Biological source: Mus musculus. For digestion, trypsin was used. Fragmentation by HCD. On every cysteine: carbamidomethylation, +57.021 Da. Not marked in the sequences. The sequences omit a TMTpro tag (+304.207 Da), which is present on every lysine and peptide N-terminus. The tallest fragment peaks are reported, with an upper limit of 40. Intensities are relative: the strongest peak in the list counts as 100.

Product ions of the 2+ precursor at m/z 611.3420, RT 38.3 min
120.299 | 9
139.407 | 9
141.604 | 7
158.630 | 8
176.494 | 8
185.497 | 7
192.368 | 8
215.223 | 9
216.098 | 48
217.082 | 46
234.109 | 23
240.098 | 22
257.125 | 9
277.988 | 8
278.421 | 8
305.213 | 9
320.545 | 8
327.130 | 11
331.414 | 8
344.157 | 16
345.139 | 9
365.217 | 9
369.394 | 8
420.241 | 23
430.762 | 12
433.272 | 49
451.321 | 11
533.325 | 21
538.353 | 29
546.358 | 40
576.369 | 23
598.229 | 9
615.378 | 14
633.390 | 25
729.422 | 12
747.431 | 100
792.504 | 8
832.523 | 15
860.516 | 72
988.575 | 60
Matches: {"QISNLQQS": "confident, 99%"}
Mods: only the fixed ones
Chemical formula: C45[13C]7H89N13[15N]2O18
Monoisotopic mass: 1220.6686 Da
Error: +0.7 ppm
Cleavages seen: 6 of 7
Neutral mass: 1220.669 Da
Peptide ends: one end was not made by the enzyme
Peak annotations:
ion	m/z
b4	747.431
b5	860.516
b6	988.575
b1	433.272
y2-H2O	216.098
y2-NH3	217.082
b2	546.358
b3	633.390
y2	234.109
y3-H2O	344.157
a5	832.523
b3-H2O	615.378
b4-H2O	729.422
y3-NH3	345.139
QQ internal	257.125
tag ion	305.213